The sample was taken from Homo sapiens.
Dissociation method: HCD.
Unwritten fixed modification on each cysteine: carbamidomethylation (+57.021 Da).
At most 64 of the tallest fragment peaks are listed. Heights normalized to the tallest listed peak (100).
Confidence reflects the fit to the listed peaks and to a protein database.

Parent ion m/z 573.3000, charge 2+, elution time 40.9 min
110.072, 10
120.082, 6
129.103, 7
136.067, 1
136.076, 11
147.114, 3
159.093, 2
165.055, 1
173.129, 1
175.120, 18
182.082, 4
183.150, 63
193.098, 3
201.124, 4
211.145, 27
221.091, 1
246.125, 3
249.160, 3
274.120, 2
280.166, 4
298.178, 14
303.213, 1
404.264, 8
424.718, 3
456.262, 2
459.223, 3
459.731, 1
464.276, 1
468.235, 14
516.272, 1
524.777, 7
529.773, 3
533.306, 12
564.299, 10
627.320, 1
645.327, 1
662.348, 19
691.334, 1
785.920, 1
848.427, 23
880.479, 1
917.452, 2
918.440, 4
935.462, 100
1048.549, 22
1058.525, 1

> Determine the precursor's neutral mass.
Taking the proton mass 1.00728 off the m/z and then multiplying by 2 gives 1144.585 Da.

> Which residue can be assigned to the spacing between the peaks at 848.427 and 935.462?
The distance between the peaks is 87.035, which fits the residue mass of serine (S), 87.032.

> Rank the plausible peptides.
1. PLSWEETKR [0.90]

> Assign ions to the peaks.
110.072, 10 [none]
120.082, 6 [none]
129.103, 7 [none]
136.067, 1 [none]
136.076, 11 [none]
147.114, 3 [none]
159.093, 2 [imm(W)]
165.055, 1 [none]
173.129, 1 [internal LS-CO]
175.120, 18 [y1+]
182.082, 4 [none]
183.150, 63 [a2+]
193.098, 3 [none]
201.124, 4 [internal LS]
211.145, 27 [b2+]
221.091, 1 [none]
246.125, 3 [internal SW-CO]
249.160, 3 [none]
274.120, 2 [internal SW]
280.166, 4 [b3-H2O+]
298.178, 14 [b3+]
303.213, 1 [y2+]
404.264, 8 [y3+]
424.718, 3 [y6++]
456.262, 2 [none]
459.223, 3 [none]
459.731, 1 [none]
464.276, 1 [none]
468.235, 14 [y7++]
516.272, 1 [none]
524.777, 7 [y8++]
529.773, 3 [none]
533.306, 12 [y4+]
564.299, 10 [precursor-H2O++]
627.320, 1 [none]
645.327, 1 [y5-NH3+]
662.348, 19 [y5+]
691.334, 1 [none]
785.920, 1 [none]
848.427, 23 [y6+]
880.479, 1 [none]
917.452, 2 [y7-H2O+]
918.440, 4 [y7-NH3+]
935.462, 100 [y7+]
1048.549, 22 [y8+]
1058.525, 1 [none]